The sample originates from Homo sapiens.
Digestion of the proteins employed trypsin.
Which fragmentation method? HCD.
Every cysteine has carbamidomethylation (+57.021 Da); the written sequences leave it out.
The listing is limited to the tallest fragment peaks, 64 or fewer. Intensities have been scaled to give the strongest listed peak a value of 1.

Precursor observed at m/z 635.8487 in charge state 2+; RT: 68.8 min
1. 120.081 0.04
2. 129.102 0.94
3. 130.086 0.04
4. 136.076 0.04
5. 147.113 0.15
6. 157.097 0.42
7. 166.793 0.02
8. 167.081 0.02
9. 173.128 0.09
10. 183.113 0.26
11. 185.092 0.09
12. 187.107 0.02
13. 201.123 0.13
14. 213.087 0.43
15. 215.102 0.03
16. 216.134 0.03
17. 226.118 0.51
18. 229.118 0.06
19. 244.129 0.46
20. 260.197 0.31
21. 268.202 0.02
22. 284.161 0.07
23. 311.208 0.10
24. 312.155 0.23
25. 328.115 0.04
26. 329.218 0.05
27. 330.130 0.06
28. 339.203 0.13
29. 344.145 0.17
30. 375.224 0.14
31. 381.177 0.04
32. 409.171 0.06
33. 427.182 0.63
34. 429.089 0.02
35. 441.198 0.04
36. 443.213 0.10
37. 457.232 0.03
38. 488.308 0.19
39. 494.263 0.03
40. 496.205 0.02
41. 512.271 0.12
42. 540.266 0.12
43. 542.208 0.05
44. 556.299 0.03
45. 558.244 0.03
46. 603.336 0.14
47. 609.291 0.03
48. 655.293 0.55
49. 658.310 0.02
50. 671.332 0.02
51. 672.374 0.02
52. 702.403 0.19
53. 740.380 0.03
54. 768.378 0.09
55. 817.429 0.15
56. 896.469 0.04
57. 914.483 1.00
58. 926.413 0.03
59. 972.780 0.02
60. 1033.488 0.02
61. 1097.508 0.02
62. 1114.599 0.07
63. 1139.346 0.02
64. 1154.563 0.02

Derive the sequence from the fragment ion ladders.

In neutral form, the 2+ precursor at m/z 635.8487 has a mass of 1269.683 Da.

From a start of water plus a proton (19.018), the y ions read from the C-terminal end:
y1 147.113: +128.095 = K
y2 260.197: +113.084 = L/I
y3 375.224: +115.027 = D
y4 488.308: +113.084 = L/I
y5 603.336: +115.028 = D
y6 702.403: +99.067 = V
y7 817.429: +115.026 = D
y8 914.483: +97.054 = P
y10 1114.599: +200.116 = a gap that may be L/I + S, or T + V (this step gives no order)
Going from the last y ion to the whole peptide (MH+): 156.09 = a gap that may be R, or G + V (this step gives no order)

Take a proton (1.007) as the start and read the b series from the N-terminus:
b(n) 157.097: +156.090 = a gap that may be R, or G + V (this step gives no order)
b(n) 244.129: +87.032 = S
b(n) 896.469: +652.340 = a gap, left open
Step from the last b ion to MH+ less water: 356.21 = a gap, left open

b 244.129 plus y 914.483 differs from the neutral mass plus two protons by 113.09 = L/I

Result: (156.090 Da)SLPDVDLDLK, incomplete where a mass is shown. L = Leu or Ile.

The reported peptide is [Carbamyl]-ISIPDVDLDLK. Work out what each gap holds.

156.090 = [Carbamyl]-I (calculated 156.090)
Calculated mass 1269.682 Da; observed 1269.683 Da.

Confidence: 0.99
Interpreted peaks: 129.102 a1 | 130.086 y1-NH3 | 147.113 y1 | 157.097 b1 | 173.128 internal SI-CO | 183.113 internal SI-H2O | 185.092 internal PD-CO | 187.107 internal DV-CO | 201.123 internal SI | 213.087 internal PD | 215.102 internal DV | 216.134 a2 | 226.118 b2-H2O | 229.118 internal DL | 244.129 b2 | 260.197 y2 | 312.155 internal PDV | 329.218 a3 | 330.130 internal DVD | 339.203 b3-H2O | 344.145 internal DLD | 375.224 y3 | 427.182 internal PDVD | 443.213 internal DVDL | 457.232 internal DLDL | 488.308 y4 | 540.266 internal PDVDL | 603.336 y5 | 655.293 internal PDVDLD | 702.403 y6 | 817.429 y7 | 896.469 b8 | 914.483 y8 | 1114.599 y10